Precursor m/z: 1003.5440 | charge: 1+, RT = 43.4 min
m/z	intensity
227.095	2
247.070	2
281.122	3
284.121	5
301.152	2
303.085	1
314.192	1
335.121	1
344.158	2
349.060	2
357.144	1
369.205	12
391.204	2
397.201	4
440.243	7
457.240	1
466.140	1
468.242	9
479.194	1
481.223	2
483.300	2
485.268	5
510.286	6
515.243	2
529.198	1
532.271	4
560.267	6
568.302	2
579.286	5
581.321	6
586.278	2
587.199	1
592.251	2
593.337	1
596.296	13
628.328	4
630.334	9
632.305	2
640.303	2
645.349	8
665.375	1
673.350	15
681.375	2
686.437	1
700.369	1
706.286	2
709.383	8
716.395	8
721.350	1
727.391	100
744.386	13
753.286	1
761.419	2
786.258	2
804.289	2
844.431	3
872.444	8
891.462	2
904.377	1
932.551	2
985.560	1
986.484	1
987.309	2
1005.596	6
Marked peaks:
727.39 y7
673.35 b6
596.30 internal PEGLAQ
744.39 b7
468.24 internal PEGLA
630.33 y6
872.44 b8
716.40 a7
709.38 y7-H2O
645.35 a6
560.27 b5
284.12 internal PEG
397.20 internal PEGL
532.27 a5
ID: LYPEGLAQL
P(correct): 0.99
PTMs: none; Molecular formula: C47H74N10O14; Calculated mass: 1002.5386 Da; Mass error: -1.9 ppm; From protein: V-type proton ATPase subunit d 1 (ATP6V0D1, P61421); Taxon: Homo sapiens; Measured neutral mass: 1002.537 Da

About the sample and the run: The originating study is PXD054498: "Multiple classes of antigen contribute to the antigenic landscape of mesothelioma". This one is from Homo sapiens. Sample details: material: pleural effusion cells; clinical group: epithelioid malignant pleural mesothelioma; extract: HLA class I peptides (W6/32 immunoprecipitation). No protease step here; the peptides were measured undigested. Source instrument: Bruker Daltonics timsTOF series.